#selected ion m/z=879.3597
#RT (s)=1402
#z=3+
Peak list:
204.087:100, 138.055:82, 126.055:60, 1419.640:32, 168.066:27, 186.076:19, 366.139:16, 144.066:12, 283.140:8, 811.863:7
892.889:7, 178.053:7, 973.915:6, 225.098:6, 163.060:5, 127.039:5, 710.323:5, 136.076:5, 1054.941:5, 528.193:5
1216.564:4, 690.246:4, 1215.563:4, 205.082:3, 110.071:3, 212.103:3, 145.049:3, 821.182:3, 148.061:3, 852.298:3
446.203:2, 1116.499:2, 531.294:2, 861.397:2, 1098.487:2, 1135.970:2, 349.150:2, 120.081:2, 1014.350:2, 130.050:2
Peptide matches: {"SHPN[Glycan:HexNAc3Hex5]ATFSAVGE": "high"}
Mods: an N-glycan of composition HexNAc3Hex5 on N4; Chemical formula: C106H166N18O59; Error: +1.1 ppm; Explained intensity: 76%; Observed mass: 2635.057 Da
Labelled peaks: 204.087 -> HexNAc oxonium, 138.055 -> HexNAc fragment oxonium, 1419.640 -> Y1, 168.066 -> HexNAc-2H2O oxonium, 186.076 -> HexNAc-H2O oxonium, 366.139 -> HexHexNAc oxonium, 144.066 -> HexNAc fragment oxonium, 283.140 -> internal PNA, 811.863 -> Y2^2+, 892.889 -> Y3^2+, 973.915 -> Y4^2+, 225.098 -> b2, 710.323 -> y7, 1054.941 -> Y5^2+, 528.193 -> Hex2HexNAc oxonium, 1216.564 -> Y0, 205.082 -> y2, 110.071 -> imm(H), 212.103 -> internal PN, 148.061 -> y1, 120.081 -> imm(F), 130.050 -> y1-H2O

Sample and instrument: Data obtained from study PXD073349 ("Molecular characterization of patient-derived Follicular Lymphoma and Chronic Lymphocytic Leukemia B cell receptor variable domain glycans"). In terms of species, the sample is from Homo sapiens. Sample details: material: B cell receptor immunoglobulin (gel band); isotype: IgM. The protease used was Glu-C. MS used: Orbitrap Exploris 480.